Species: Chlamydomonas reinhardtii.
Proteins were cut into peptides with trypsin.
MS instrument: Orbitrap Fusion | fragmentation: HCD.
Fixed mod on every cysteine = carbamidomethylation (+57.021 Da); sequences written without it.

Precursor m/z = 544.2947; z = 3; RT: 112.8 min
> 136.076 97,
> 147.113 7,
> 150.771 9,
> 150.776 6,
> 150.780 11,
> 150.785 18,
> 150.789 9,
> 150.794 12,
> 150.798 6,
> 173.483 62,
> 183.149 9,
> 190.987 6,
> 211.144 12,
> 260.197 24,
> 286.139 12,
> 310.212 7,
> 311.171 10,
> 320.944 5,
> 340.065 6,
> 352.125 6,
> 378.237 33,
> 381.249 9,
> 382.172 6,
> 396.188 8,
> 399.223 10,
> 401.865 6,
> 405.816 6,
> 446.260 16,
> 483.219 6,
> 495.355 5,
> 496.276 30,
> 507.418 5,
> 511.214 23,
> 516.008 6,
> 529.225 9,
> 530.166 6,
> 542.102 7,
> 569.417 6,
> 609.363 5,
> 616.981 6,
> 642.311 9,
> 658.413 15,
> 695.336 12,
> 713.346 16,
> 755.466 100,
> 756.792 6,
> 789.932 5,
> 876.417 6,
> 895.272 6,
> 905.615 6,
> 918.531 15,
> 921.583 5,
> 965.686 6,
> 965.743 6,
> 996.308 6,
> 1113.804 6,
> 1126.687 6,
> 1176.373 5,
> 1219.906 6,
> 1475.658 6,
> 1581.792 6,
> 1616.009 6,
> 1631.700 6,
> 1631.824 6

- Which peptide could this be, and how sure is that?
  EGGLGDLAYPLVADLK 99%

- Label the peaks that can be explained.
  147.11 → y1
260.20 → y2
446.26 → y4
658.41 → y6
755.47 → y7
378.24 → y7(2+)
918.53 → y8
529.23 → b6
642.31 → b7
713.35 → b8
876.42 → b9
396.19 → b5-H2O
511.21 → b6-H2O
695.34 → b8-H2O
183.15 → PL-CO internal
211.14 → PL internal
286.14 → LGD internal
310.21 → PLV internal
381.25 → PLVA internal
399.22 → LGDL internal
496.28 → PLVAD internal
609.36 → PLVADL internal
136.08 → imm. Y

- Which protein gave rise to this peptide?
  Peroxiredoxin (thioredoxin peroxidase, Q9FE86), residues 131 to 146 (not unique: other genes encoding it, 1).

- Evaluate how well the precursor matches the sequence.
  The calculated value is m/z 544.2944, and the resulting error is +0.5 ppm.